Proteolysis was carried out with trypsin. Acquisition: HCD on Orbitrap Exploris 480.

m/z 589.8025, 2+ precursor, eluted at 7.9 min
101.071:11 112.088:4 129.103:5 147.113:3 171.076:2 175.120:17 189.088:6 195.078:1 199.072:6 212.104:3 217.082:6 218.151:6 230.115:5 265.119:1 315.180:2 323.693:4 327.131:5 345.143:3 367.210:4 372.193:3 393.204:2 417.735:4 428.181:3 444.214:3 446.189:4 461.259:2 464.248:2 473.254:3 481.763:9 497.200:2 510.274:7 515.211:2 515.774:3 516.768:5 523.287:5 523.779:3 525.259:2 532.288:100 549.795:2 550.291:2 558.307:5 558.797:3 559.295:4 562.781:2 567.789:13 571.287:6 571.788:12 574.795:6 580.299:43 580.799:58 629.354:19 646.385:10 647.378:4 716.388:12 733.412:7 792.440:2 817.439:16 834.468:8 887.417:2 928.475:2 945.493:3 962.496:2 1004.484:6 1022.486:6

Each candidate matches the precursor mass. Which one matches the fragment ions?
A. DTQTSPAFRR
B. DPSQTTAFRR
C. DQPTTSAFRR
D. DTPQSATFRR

Option: A; peptide: DTQTSPAFRR. In terms of matched b and y ions, the counts are 13 for A, 4 for B, 3 for C and 5 for D.

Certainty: 0.99
Annotation:
101.071 → imm Q
112.088 → imm R-NH3
175.120 → y1
189.088 → a2
199.072 → b2-H2O
212.104 → int TQ-H2O
217.082 → b2
230.115 → int TQ
315.180 → y5-NH3++
323.693 → y5++
327.131 → b3-H2O
345.143 → b3
367.210 → y6++
417.735 → y7++
428.181 → b4-H2O
446.189 → b4
461.259 → y3-NH3
473.254 → y8-NH3++
481.763 → y8++
515.211 → b5-H2O
523.287 → y9-H2O++
523.779 → y9-NH3++
532.288 → y9++
580.799 → precursor-H2O++
629.354 → y5-NH3
646.385 → y5
716.388 → y6-NH3
733.412 → y6
817.439 → y7-NH3
834.468 → y7
945.493 → y8-NH3
1004.484 → b9